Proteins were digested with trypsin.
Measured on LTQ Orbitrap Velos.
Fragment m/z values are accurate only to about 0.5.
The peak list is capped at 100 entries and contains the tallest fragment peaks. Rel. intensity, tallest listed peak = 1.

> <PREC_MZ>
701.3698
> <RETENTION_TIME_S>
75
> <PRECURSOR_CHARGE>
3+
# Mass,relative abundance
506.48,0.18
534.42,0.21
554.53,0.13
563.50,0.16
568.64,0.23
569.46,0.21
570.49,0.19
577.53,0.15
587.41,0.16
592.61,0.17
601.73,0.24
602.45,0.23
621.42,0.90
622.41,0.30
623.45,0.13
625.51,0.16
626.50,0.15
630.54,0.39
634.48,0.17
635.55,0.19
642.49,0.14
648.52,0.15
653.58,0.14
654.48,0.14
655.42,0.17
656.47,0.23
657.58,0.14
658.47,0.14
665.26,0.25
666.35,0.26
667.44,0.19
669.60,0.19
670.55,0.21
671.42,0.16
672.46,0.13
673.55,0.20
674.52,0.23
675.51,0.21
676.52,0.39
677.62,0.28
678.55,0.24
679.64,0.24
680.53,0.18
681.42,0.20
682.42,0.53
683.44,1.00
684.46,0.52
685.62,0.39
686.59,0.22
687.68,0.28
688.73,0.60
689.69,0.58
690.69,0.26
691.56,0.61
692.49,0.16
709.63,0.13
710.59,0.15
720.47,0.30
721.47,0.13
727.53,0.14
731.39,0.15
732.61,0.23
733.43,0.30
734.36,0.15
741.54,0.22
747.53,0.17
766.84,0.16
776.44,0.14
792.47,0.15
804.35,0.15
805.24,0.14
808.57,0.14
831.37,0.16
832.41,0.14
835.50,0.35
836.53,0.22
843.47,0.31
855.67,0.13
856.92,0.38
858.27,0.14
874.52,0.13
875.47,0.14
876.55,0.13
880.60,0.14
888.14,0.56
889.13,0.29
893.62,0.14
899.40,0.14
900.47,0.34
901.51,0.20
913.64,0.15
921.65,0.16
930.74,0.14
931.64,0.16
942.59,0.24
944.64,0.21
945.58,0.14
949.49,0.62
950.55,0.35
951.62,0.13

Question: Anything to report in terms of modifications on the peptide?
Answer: Yes - carbamidomethylation on C7.

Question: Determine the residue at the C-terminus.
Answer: R (arginine).

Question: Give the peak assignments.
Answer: y_4 at 534.42, y_5 +S at 621.42, y_6 +V at 720.47, y_7 +D at 835.50, y_8 +N at 949.49, y_12^2 at 630.54, b_6 at 683.44, b_7 +C(+57.02) at 843.47, b_8 +G at 900.47, b_12^2 at 634.48, b_14^2 +DV at 741.54, y_5 M+1 at 622.41, b_6 M+1 at 684.46, y_6 M+1 at 721.47, y_7 M+1 at 836.53, b_8 M+1 at 901.51, y_8 M+1 at 950.55

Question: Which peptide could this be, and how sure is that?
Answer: LKVDNLC(+57.02)GPGVNDVSFVLR
Conf.: 99%
Alternatives: nothing close

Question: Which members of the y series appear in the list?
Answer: y4, y5, y6, y7, y8 and y12.

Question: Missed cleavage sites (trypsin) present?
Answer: 1 skipped, after K2.